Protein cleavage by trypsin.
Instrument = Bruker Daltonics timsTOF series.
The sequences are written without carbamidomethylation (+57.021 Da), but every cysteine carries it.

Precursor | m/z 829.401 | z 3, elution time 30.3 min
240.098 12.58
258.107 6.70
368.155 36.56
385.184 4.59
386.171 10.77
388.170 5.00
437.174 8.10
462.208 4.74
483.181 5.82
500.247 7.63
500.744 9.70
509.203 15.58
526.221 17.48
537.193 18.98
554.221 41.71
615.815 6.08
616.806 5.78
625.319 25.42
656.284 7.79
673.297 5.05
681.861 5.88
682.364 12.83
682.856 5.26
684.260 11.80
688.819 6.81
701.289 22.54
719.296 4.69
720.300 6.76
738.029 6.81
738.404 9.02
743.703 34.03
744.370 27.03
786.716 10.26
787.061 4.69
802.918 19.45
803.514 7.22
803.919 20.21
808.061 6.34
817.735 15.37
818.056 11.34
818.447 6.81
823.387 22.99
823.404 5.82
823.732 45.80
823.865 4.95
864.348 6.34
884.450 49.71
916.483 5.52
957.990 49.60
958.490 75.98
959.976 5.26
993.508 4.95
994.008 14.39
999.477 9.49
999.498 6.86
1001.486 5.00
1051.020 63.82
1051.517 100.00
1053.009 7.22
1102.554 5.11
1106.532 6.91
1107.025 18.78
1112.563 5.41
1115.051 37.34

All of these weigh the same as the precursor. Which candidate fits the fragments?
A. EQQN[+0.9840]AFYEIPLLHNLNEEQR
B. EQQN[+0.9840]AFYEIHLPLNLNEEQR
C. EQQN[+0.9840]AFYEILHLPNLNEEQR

Option C: EQQN[+0.9840]AFYEILHLPNLNEEQR.

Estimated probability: 98%
What each peak is: 999.477 y8 | 500.247 y8 2+ | 1112.563 y9 | 625.319 y10 2+ | 681.861 y11 2+ | 738.404 y12 2+ | 802.918 y13 2+ | 884.450 y14 2+ | 957.990 y15 2+ | 993.508 y16 2+ | 1051.020 y17 2+ | 1115.051 y18 2+ | 743.703 y18 3+ | 258.107 b2 | 386.171 b3 | 719.296 b6 | 744.370 b12 2+ | 616.806 y10-NH3 2+ | 1106.532 y18-NH3 2+ | 240.098 b2-H2O | 368.155 b3-H2O | 483.181 b4-H2O | 554.221 b5-H2O | 701.289 b6-H2O | 864.348 b7-H2O | 823.404 precursor-H2O 3+ | 823.732 precursor-NH3 3+ | 958.490 y15 2+ isotope | 1051.517 y17 2+ isotope